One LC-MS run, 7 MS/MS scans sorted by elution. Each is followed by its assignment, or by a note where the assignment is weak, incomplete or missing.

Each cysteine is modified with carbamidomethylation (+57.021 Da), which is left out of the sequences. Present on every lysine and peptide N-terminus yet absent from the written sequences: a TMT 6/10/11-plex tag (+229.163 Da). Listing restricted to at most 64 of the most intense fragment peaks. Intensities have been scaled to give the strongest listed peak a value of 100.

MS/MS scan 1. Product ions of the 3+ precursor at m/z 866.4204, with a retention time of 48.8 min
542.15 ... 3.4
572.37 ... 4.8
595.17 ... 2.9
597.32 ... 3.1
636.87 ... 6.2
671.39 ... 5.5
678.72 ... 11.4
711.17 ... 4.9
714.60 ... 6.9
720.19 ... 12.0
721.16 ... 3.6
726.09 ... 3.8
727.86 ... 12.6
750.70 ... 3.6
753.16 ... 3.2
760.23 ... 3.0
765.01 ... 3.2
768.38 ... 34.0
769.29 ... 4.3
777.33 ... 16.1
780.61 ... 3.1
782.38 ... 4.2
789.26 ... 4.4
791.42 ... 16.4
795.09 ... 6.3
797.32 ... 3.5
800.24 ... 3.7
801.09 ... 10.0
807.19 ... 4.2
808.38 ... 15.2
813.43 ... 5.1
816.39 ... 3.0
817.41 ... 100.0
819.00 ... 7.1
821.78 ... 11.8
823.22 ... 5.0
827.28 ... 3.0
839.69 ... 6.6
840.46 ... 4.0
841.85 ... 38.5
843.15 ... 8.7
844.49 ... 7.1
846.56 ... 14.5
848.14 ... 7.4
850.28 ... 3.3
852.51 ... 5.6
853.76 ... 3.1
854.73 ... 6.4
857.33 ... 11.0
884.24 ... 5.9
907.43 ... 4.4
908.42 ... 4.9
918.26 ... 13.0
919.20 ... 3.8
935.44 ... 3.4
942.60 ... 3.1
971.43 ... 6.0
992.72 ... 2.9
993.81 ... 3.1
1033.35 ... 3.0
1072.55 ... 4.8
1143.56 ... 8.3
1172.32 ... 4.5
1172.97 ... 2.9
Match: FSEQGGT[+79.9663]PQNVATSSSLTAHLR [possible, 50%]; alternatively FS[+79.9663]EQGGTPQNVATSSSLTAHLR [unlikely, 35%]
Organism: Homo sapiens
Ions assigned (best match):
542.15 ... 3.4 "?"
572.37 ... 4.8 "?"
595.17 ... 2.9 "?"
597.32 ... 3.1 "y5"
636.87 ... 6.2 "?"
671.39 ... 5.5 "?"
678.72 ... 11.4 "y13^2 or b11-H3PO4^2"
711.17 ... 4.9 "?"
714.60 ... 6.9 "?"
720.19 ... 12.0 "?"
721.16 ... 3.6 "?"
726.09 ... 3.8 "?"
727.86 ... 12.6 "b11^2"
750.70 ... 3.6 "?"
753.16 ... 3.2 "?"
760.23 ... 3.0 "?"
765.01 ... 3.2 "?"
768.38 ... 34.0 "?"
769.29 ... 4.3 "?"
777.33 ... 16.1 "?"
780.61 ... 3.1 "?"
782.38 ... 4.2 "?"
789.26 ... 4.4 "?"
791.42 ... 16.4 "y15^2"
795.09 ... 6.3 "?"
797.32 ... 3.5 "?"
800.24 ... 3.7 "?"
801.09 ... 10.0 "?"
807.19 ... 4.2 "?"
808.38 ... 15.2 "b14-H3PO4^2"
813.43 ... 5.1 "?"
816.39 ... 3.0 "?"
817.41 ... 100.0 "b6-H2O"
819.00 ... 7.1 "?"
821.78 ... 11.8 "?"
823.22 ... 5.0 "?"
827.28 ... 3.0 "?"
839.69 ... 6.6 "?"
840.46 ... 4.0 "?"
841.85 ... 38.5 "?"
843.15 ... 8.7 "?"
844.49 ... 7.1 "?"
846.56 ... 14.5 "?"
848.14 ... 7.4 "?"
850.28 ... 3.3 "?"
852.51 ... 5.6 "?"
853.76 ... 3.1 "?"
854.73 ... 6.4 "?"
857.33 ... 11.0 "b14^2"
884.24 ... 5.9 "?"
907.43 ... 4.4 "?"
908.42 ... 4.9 "?"
918.26 ... 13.0 "b7-H3PO4"
919.20 ... 3.8 "b7-H3PO4 isotope"
935.44 ... 3.4 "?"
942.60 ... 3.1 "?"
971.43 ... 6.0 "?"
992.72 ... 2.9 "?"
993.81 ... 3.1 "?"
1033.35 ... 3.0 "?"
1072.55 ... 4.8 "y10"
1143.56 ... 8.3 "y11 or b9-H3PO4"
1172.32 ... 4.5 "?"
1172.97 ... 2.9 "?"

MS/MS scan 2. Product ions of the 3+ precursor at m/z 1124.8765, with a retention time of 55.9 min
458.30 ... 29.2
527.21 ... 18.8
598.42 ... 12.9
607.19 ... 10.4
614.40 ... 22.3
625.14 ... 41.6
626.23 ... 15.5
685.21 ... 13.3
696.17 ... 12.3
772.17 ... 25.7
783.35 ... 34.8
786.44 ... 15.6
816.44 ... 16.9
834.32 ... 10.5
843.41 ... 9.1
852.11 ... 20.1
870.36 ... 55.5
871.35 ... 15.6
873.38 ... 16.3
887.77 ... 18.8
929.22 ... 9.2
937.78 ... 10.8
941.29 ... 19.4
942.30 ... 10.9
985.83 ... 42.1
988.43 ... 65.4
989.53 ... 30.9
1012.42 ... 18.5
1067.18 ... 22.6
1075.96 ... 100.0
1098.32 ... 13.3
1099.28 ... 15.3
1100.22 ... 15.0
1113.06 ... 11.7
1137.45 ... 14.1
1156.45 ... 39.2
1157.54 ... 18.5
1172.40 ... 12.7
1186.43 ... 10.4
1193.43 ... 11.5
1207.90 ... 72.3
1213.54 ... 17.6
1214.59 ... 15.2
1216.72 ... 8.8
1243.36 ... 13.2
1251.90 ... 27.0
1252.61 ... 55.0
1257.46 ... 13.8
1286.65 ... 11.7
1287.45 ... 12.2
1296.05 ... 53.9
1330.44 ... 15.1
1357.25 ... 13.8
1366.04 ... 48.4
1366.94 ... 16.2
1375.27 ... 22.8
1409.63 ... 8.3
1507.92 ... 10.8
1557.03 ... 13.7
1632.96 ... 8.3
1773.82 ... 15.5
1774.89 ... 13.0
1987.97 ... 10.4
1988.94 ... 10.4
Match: TSPVTASDPAGPSYAAATLQASSAASSAS[+79.9663]PVSR [probable, 90%]
Modified residues: phosphorylation on S29; Backbone bonds with an ion: 20 of 32; Organism: Homo sapiens
Ions assigned:
458.30 ... 29.2 "y4"
527.21 ... 18.8 "y5-H3PO4"
598.42 ... 12.9 "?"
607.19 ... 10.4 "y5-H2O or b11^2"
614.40 ... 22.3 "b4"
625.14 ... 41.6 "y5"
626.23 ... 15.5 "y5 isotope"
685.21 ... 13.3 "y7-H3PO4"
696.17 ... 12.3 "y6"
772.17 ... 25.7 "?"
783.35 ... 34.8 "y7"
786.44 ... 15.6 "b6"
816.44 ... 16.9 "?"
834.32 ... 10.5 "?"
843.41 ... 9.1 "y9-H3PO4"
852.11 ... 20.1 "b16^2"
870.36 ... 55.5 "y8"
871.35 ... 15.6 "?"
873.38 ... 16.3 "b7"
887.77 ... 18.8 "b17^2"
929.22 ... 9.2 "?"
937.78 ... 10.8 "b18^2"
941.29 ... 19.4 "y9"
942.30 ... 10.9 "y9 isotope"
985.83 ... 42.1 "b19-H2O^2"
988.43 ... 65.4 "b8 or y20^2"
989.53 ... 30.9 "?"
1012.42 ... 18.5 "y10"
1067.18 ... 22.6 "?"
1075.96 ... 100.0 "?"
1098.32 ... 13.3 "?"
1099.28 ... 15.3 "y11"
1100.22 ... 15.0 "?"
1113.06 ... 11.7 "?"
1137.45 ... 14.1 "b22^2"
1156.45 ... 39.2 "b10"
1157.54 ... 18.5 "b10 isotope"
1172.40 ... 12.7 "?"
1186.43 ... 10.4 "y12"
1193.43 ... 11.5 "y25^2"
1207.90 ... 72.3 "b24-H2O^2"
1213.54 ... 17.6 "b11"
1214.59 ... 15.2 "b11 isotope"
1216.72 ... 8.8 "b24^2"
1243.36 ... 13.2 "b25-H2O^2"
1251.90 ... 27.0 "?"
1252.61 ... 55.0 "b25^2"
1257.46 ... 13.8 "y13"
1286.65 ... 11.7 "b26-H2O^2"
1287.45 ... 12.2 "y14-H3PO4"
1296.05 ... 53.9 "b26^2"
1330.44 ... 15.1 "?"
1357.25 ... 13.8 "?"
1366.04 ... 48.4 "b28-H2O^2"
1366.94 ... 16.2 "?"
1375.27 ... 22.8 "?"
1409.63 ... 8.3 "b29-H3PO4^2"
1507.92 ... 10.8 "?"
1557.03 ... 13.7 "?"
1632.96 ... 8.3 "?"
1773.82 ... 15.5 "b17"
1774.89 ... 13.0 "b17 isotope"
1987.97 ... 10.4 "b19"
1988.94 ... 10.4 "b19 isotope"

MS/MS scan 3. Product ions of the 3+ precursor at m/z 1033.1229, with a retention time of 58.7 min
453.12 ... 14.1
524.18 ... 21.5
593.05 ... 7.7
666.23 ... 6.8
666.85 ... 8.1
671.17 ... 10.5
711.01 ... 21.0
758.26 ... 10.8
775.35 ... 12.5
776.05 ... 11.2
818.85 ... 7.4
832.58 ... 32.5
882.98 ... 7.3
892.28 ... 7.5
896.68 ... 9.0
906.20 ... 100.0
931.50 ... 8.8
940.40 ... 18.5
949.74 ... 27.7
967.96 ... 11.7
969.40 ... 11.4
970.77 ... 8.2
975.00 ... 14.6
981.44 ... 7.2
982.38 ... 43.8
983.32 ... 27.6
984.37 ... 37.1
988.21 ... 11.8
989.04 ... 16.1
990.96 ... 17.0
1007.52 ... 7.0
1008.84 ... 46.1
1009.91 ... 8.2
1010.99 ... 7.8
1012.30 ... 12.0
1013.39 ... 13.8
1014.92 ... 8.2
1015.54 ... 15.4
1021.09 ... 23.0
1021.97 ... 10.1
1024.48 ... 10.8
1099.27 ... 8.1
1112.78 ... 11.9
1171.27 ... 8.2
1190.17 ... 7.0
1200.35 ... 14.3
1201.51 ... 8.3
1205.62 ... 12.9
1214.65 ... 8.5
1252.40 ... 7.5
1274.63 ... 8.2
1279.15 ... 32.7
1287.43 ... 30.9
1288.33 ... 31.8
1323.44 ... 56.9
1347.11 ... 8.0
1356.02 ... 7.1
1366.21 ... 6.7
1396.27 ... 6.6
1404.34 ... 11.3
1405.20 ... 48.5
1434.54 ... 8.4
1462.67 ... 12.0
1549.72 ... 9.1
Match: SHTVTTTASSFAENFSTSSS[+79.9663]SFAYDR [unlikely, 35%]; alternatively SHTVTTTASSFAENFSTSS[+79.9663]SSFAYDR [unlikely, 30%]; alternatively SHTVTTTASSFAENFSTS[+79.9663]SSSFAYDR [unlikely, 10%]; alternatively SHTVTTTASSFAENFSTSSSS[+79.9663]FAYDR [unlikely, 10%]
Organism: Homo sapiens
Ions assigned (best match):
453.12 ... 14.1 "y3"
524.18 ... 21.5 "y4"
593.05 ... 7.7 "?"
666.23 ... 6.8 "?"
666.85 ... 8.1 "?"
671.17 ... 10.5 "y5"
711.01 ... 21.0 "b12^2"
758.26 ... 10.8 "y6"
775.35 ... 12.5 "?"
776.05 ... 11.2 "?"
818.85 ... 7.4 "?"
832.58 ... 32.5 "b14^2"
882.98 ... 7.3 "?"
892.28 ... 7.5 "?"
896.68 ... 9.0 "?"
906.20 ... 100.0 "b15^2"
931.50 ... 8.8 "?"
940.40 ... 18.5 "?"
949.74 ... 27.7 "b16^2"
967.96 ... 11.7 "?"
969.40 ... 11.4 "?"
970.77 ... 8.2 "?"
975.00 ... 14.6 "?"
981.44 ... 7.2 "?"
982.38 ... 43.8 "?"
983.32 ... 27.6 "?"
984.37 ... 37.1 "?"
988.21 ... 11.8 "?"
989.04 ... 16.1 "?"
990.96 ... 17.0 "b17-H2O^2"
1007.52 ... 7.0 "?"
1008.84 ... 46.1 "?"
1009.91 ... 8.2 "?"
1010.99 ... 7.8 "?"
1012.30 ... 12.0 "y8"
1013.39 ... 13.8 "?"
1014.92 ... 8.2 "?"
1015.54 ... 15.4 "?"
1021.09 ... 23.0 "?"
1021.97 ... 10.1 "?"
1024.48 ... 10.8 "?"
1099.27 ... 8.1 "y9"
1112.78 ... 11.9 "?"
1171.27 ... 8.2 "?"
1190.17 ... 7.0 "?"
1200.35 ... 14.3 "y10"
1201.51 ... 8.3 "y10 isotope"
1205.62 ... 12.9 "?"
1214.65 ... 8.5 "?"
1252.40 ... 7.5 "?"
1274.63 ... 8.2 "?"
1279.15 ... 32.7 "?"
1287.43 ... 30.9 "y11"
1288.33 ... 31.8 "?"
1323.44 ... 56.9 "b23^2"
1347.11 ... 8.0 "?"
1356.02 ... 7.1 "b24-H3PO4^2"
1366.21 ... 6.7 "?"
1396.27 ... 6.6 "?"
1404.34 ... 11.3 "?"
1405.20 ... 48.5 "?"
1434.54 ... 8.4 "y12"
1462.67 ... 12.0 "?"
1549.72 ... 9.1 "b13"

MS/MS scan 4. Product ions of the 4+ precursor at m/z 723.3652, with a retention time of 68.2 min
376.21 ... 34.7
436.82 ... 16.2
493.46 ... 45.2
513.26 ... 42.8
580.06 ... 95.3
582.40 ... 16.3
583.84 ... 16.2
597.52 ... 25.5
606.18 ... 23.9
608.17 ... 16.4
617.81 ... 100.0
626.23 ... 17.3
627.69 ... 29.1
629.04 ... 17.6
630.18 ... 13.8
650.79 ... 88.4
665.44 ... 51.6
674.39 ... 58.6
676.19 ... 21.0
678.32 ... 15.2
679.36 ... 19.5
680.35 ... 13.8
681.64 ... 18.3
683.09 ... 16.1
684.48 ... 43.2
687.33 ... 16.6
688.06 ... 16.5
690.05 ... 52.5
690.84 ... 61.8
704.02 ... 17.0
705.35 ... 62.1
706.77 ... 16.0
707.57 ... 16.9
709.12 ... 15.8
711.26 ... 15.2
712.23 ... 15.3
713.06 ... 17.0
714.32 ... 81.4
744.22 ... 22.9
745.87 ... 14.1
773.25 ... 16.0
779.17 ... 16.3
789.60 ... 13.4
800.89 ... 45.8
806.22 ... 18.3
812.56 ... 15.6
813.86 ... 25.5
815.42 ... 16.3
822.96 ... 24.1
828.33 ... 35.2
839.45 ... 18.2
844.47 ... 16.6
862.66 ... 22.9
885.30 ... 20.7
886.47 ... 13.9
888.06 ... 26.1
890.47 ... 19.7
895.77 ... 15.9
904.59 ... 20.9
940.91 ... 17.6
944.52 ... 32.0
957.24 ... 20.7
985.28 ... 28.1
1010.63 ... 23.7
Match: KESS[+79.9663]VGGEDLDSYPDFLHK [possible, 55%]; alternatively KES[+79.9663]SVGGEDLDSYPDFLHK [possible, 45%]
Organism: Homo sapiens
Ions assigned (best match):
376.21 ... 34.7 "y1"
436.82 ... 16.2 "b4-H3PO4^2"
493.46 ... 45.2 "?"
513.26 ... 42.8 "y2"
580.06 ... 95.3 "?"
582.40 ... 16.3 "?"
583.84 ... 16.2 "?"
597.52 ... 25.5 "?"
606.18 ... 23.9 "?"
608.17 ... 16.4 "?"
617.81 ... 100.0 "?"
626.23 ... 17.3 "y3"
627.69 ... 29.1 "?"
629.04 ... 17.6 "?"
630.18 ... 13.8 "?"
650.79 ... 88.4 "?"
665.44 ... 51.6 "b9-H3PO4^2"
674.39 ... 58.6 "?"
676.19 ... 21.0 "?"
678.32 ... 15.2 "?"
679.36 ... 19.5 "?"
680.35 ... 13.8 "?"
681.64 ... 18.3 "?"
683.09 ... 16.1 "?"
684.48 ... 43.2 "?"
687.33 ... 16.6 "?"
688.06 ... 16.5 "?"
690.05 ... 52.5 "?"
690.84 ... 61.8 "?"
704.02 ... 17.0 "?"
705.35 ... 62.1 "b9-H2O^2"
706.77 ... 16.0 "?"
707.57 ... 16.9 "?"
709.12 ... 15.8 "?"
711.26 ... 15.2 "?"
712.23 ... 15.3 "?"
713.06 ... 17.0 "?"
714.32 ... 81.4 "b9^2"
744.22 ... 22.9 "?"
745.87 ... 14.1 "?"
773.25 ... 16.0 "y4"
779.17 ... 16.3 "?"
789.60 ... 13.4 "?"
800.89 ... 45.8 "?"
806.22 ... 18.3 "?"
812.56 ... 15.6 "?"
813.86 ... 25.5 "?"
815.42 ... 16.3 "?"
822.96 ... 24.1 "b12-H3PO4^2"
828.33 ... 35.2 "b11^2"
839.45 ... 18.2 "?"
844.47 ... 16.6 "?"
862.66 ... 22.9 "?"
885.30 ... 20.7 "?"
886.47 ... 13.9 "?"
888.06 ... 26.1 "?"
890.47 ... 19.7 "?"
895.77 ... 15.9 "?"
904.59 ... 20.9 "b13-H3PO4^2"
940.91 ... 17.6 "?"
944.52 ... 32.0 "?"
957.24 ... 20.7 "?"
985.28 ... 28.1 "y6"
1010.63 ... 23.7 "b15-H3PO4^2"

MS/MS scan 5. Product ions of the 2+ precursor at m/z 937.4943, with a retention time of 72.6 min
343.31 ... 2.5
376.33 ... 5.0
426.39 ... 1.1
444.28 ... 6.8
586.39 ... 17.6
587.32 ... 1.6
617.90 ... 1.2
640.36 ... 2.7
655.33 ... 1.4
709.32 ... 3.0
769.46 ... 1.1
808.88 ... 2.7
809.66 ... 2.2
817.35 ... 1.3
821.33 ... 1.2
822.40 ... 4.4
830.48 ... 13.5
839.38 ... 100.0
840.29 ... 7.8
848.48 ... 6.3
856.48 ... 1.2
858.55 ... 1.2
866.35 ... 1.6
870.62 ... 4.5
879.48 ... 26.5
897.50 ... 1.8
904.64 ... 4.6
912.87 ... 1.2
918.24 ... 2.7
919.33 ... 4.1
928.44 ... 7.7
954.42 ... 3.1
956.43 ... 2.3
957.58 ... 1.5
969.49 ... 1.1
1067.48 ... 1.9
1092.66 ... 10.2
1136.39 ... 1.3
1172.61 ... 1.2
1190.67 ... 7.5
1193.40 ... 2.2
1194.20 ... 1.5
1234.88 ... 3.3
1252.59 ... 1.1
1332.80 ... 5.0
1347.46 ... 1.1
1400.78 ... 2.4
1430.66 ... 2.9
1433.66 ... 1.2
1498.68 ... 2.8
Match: LTPVS[+79.9663]LSNS[+79.9663]PIK [probable, 95%]
Modified residues: phosphorylation on S5 and phosphorylation on S9; Backbone bonds with an ion: 6 of 11; Organism: Homo sapiens
Ions assigned:
343.31 ... 2.5 "b1"
376.33 ... 5.0 "y1"
426.39 ... 1.1 "?"
444.28 ... 6.8 "b2"
586.39 ... 17.6 "y3"
587.32 ... 1.6 "y3 isotope"
617.90 ... 1.2 "?"
640.36 ... 2.7 "b4"
655.33 ... 1.4 "y4-H3PO4"
709.32 ... 3.0 "b5-H3PO4"
769.46 ... 1.1 "y5-H3PO4"
808.88 ... 2.7 "?"
809.66 ... 2.2 "?"
817.35 ... 1.3 "?"
821.33 ... 1.2 "?"
822.40 ... 4.4 "b6-H3PO4"
830.48 ... 13.5 "?"
839.38 ... 100.0 "?"
840.29 ... 7.8 "?"
848.48 ... 6.3 "?"
856.48 ... 1.2 "y6-H3PO4"
858.55 ... 1.2 "?"
866.35 ... 1.6 "?"
870.62 ... 4.5 "?"
879.48 ... 26.5 "?"
897.50 ... 1.8 "?"
904.64 ... 4.6 "?"
912.87 ... 1.2 "?"
918.24 ... 2.7 "?"
919.33 ... 4.1 "?"
928.44 ... 7.7 "precursor-H2O^2"
954.42 ... 3.1 "y6"
956.43 ... 2.3 "?"
957.58 ... 1.5 "?"
969.49 ... 1.1 "y7-H3PO4"
1067.48 ... 1.9 "?"
1092.66 ... 10.2 "?"
1136.39 ... 1.3 "?"
1172.61 ... 1.2 "?"
1190.67 ... 7.5 "b9-H3PO4"
1193.40 ... 2.2 "?"
1194.20 ... 1.5 "?"
1234.88 ... 3.3 "?"
1252.59 ... 1.1 "?"
1332.80 ... 5.0 "y10-H3PO4"
1347.46 ... 1.1 "?"
1400.78 ... 2.4 "b11-H3PO4"
1430.66 ... 2.9 "y10"
1433.66 ... 1.2 "y11-H3PO4"
1498.68 ... 2.8 "b11"

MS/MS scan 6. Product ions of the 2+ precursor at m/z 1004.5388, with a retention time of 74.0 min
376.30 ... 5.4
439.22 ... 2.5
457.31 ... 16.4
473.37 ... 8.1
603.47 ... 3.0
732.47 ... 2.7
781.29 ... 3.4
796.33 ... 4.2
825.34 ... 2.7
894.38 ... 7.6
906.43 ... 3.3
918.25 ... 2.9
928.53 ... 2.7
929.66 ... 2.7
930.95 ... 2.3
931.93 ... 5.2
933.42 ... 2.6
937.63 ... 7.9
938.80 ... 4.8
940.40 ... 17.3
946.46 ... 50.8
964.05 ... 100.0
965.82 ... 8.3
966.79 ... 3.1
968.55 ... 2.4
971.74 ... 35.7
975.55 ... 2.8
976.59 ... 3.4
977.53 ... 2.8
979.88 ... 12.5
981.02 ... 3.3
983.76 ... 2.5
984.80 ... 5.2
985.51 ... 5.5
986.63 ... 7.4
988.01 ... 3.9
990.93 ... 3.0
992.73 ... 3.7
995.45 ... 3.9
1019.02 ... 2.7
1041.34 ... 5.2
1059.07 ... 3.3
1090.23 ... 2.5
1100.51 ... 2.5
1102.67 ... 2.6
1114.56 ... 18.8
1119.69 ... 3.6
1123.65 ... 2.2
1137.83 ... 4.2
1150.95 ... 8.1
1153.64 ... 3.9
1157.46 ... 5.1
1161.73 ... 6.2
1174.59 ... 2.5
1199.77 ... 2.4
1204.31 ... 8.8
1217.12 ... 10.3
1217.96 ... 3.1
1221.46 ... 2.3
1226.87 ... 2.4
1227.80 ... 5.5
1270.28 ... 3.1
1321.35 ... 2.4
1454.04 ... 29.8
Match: ASS[+79.9663]PELPVSVENIK [probable, 85%]; alternatively AS[+79.9663]SPELPVSVENIK [unlikely, 10%]
Modified residues: phosphorylation on S3; Backbone bonds with an ion: 6 of 13; Organism: Homo sapiens
Ions assigned (best match):
376.30 ... 5.4 "y1"
439.22 ... 2.5 "?"
457.31 ... 16.4 "b3-H3PO4"
473.37 ... 8.1 "?"
603.47 ... 3.0 "y3"
732.47 ... 2.7 "y4"
781.29 ... 3.4 "b5"
796.33 ... 4.2 "b6-H3PO4"
825.34 ... 2.7 "?"
894.38 ... 7.6 "b6"
906.43 ... 3.3 "?"
918.25 ... 2.9 "?"
928.53 ... 2.7 "?"
929.66 ... 2.7 "?"
930.95 ... 2.3 "?"
931.93 ... 5.2 "?"
933.42 ... 2.6 "?"
937.63 ... 7.9 "?"
938.80 ... 4.8 "?"
940.40 ... 17.3 "?"
946.46 ... 50.8 "?"
964.05 ... 100.0 "?"
965.82 ... 8.3 "?"
966.79 ... 3.1 "?"
968.55 ... 2.4 "?"
971.74 ... 35.7 "?"
975.55 ... 2.8 "?"
976.59 ... 3.4 "?"
977.53 ... 2.8 "?"
979.88 ... 12.5 "?"
981.02 ... 3.3 "?"
983.76 ... 2.5 "?"
984.80 ... 5.2 "?"
985.51 ... 5.5 "?"
986.63 ... 7.4 "?"
988.01 ... 3.9 "?"
990.93 ... 3.0 "?"
992.73 ... 3.7 "b8-H3PO4"
995.45 ... 3.9 "?"
1019.02 ... 2.7 "?"
1041.34 ... 5.2 "?"
1059.07 ... 3.3 "?"
1090.23 ... 2.5 "?"
1100.51 ... 2.5 "?"
1102.67 ... 2.6 "?"
1114.56 ... 18.8 "y8"
1119.69 ... 3.6 "?"
1123.65 ... 2.2 "?"
1137.83 ... 4.2 "?"
1150.95 ... 8.1 "?"
1153.64 ... 3.9 "?"
1157.46 ... 5.1 "?"
1161.73 ... 6.2 "?"
1174.59 ... 2.5 "?"
1199.77 ... 2.4 "?"
1204.31 ... 8.8 "?"
1217.12 ... 10.3 "?"
1217.96 ... 3.1 "?"
1221.46 ... 2.3 "?"
1226.87 ... 2.4 "?"
1227.80 ... 5.5 "y9"
1270.28 ... 3.1 "?"
1321.35 ... 2.4 "?"
1454.04 ... 29.8 "y11"

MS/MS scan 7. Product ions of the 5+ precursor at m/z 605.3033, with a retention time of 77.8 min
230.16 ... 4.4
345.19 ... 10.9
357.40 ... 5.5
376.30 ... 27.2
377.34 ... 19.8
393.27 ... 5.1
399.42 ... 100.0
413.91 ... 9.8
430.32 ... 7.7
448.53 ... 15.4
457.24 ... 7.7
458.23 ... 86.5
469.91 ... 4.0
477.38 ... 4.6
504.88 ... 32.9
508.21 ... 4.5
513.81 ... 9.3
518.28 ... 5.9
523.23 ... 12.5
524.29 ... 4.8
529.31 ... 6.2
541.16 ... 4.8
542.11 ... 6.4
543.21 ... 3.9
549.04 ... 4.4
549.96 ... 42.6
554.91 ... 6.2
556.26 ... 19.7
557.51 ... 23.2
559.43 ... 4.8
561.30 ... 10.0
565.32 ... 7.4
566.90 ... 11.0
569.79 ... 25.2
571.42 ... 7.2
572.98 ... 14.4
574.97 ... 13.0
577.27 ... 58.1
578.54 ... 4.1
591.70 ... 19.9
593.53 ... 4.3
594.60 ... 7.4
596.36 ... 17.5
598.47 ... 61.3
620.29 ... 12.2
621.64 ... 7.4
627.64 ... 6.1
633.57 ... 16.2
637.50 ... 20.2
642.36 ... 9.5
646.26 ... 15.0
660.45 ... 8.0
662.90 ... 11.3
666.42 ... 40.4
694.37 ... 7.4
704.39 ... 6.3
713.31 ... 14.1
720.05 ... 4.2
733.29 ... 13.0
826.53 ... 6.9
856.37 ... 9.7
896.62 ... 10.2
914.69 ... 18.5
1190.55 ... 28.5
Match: VAELALSLSS[+79.9663]TSDDEPPSSVSHGAK [possible, 40%]; alternatively VAELALSLSSTS[+79.9663]DDEPPSSVSHGAK [unlikely, 20%]; alternatively VAELALSLS[+79.9663]STSDDEPPSSVSHGAK [unlikely, 20%]; alternatively VAELALSLSST[+79.9663]SDDEPPSSVSHGAK [unlikely, 10%]
Organism: Homo sapiens
Ions assigned (best match):
230.16 ... 4.4 "?"
345.19 ... 10.9 "?"
357.40 ... 5.5 "?"
376.30 ... 27.2 "y1"
377.34 ... 19.8 "?"
393.27 ... 5.1 "?"
399.42 ... 100.0 "?"
413.91 ... 9.8 "?"
430.32 ... 7.7 "y2-NH3"
448.53 ... 15.4 "?"
457.24 ... 7.7 "?"
458.23 ... 86.5 "y7^2"
469.91 ... 4.0 "?"
477.38 ... 4.6 "?"
504.88 ... 32.9 "?"
508.21 ... 4.5 "?"
513.81 ... 9.3 "?"
518.28 ... 5.9 "?"
523.23 ... 12.5 "?"
524.29 ... 4.8 "?"
529.31 ... 6.2 "b3"
541.16 ... 4.8 "?"
542.11 ... 6.4 "?"
543.21 ... 3.9 "?"
549.04 ... 4.4 "?"
549.96 ... 42.6 "y9^2"
554.91 ... 6.2 "?"
556.26 ... 19.7 "?"
557.51 ... 23.2 "b9^2"
559.43 ... 4.8 "?"
561.30 ... 10.0 "?"
565.32 ... 7.4 "?"
566.90 ... 11.0 "?"
569.79 ... 25.2 "?"
571.42 ... 7.2 "?"
572.98 ... 14.4 "?"
574.97 ... 13.0 "?"
577.27 ... 58.1 "?"
578.54 ... 4.1 "?"
591.70 ... 19.9 "?"
593.53 ... 4.3 "?"
594.60 ... 7.4 "?"
596.36 ... 17.5 "?"
598.47 ... 61.3 "y10^2"
620.29 ... 12.2 "?"
621.64 ... 7.4 "?"
627.64 ... 6.1 "?"
633.57 ... 16.2 "?"
637.50 ... 20.2 "y16^3"
642.36 ... 9.5 "b4"
646.26 ... 15.0 "?"
660.45 ... 8.0 "?"
662.90 ... 11.3 "y11^2"
666.42 ... 40.4 "y17^3"
694.37 ... 7.4 "?"
704.39 ... 6.3 "?"
713.31 ... 14.1 "b5"
720.05 ... 4.2 "?"
733.29 ... 13.0 "y19^3"
826.53 ... 6.9 "b6"
856.37 ... 9.7 "?"
896.62 ... 10.2 "?"
914.69 ... 18.5 "b15^2 or y7"
1190.55 ... 28.5 "?"

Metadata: Sample: Homo sapiens. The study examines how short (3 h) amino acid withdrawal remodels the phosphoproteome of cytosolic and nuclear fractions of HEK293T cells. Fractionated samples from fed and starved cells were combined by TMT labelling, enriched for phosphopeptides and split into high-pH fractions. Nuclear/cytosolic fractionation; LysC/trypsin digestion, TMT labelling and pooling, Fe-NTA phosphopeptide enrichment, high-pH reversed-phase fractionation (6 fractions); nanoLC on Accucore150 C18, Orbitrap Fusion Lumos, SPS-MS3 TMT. Sample details: strain: HEK293T; material: cells; extract: phosphopeptide enrichment (Fe-NTA); fraction: 6. Peptides were produced with trypsin as the protease. Recorded with CID fragmentation (instrument: Orbitrap Fusion Lumos). Fragment tolerance: 0.5 m/z.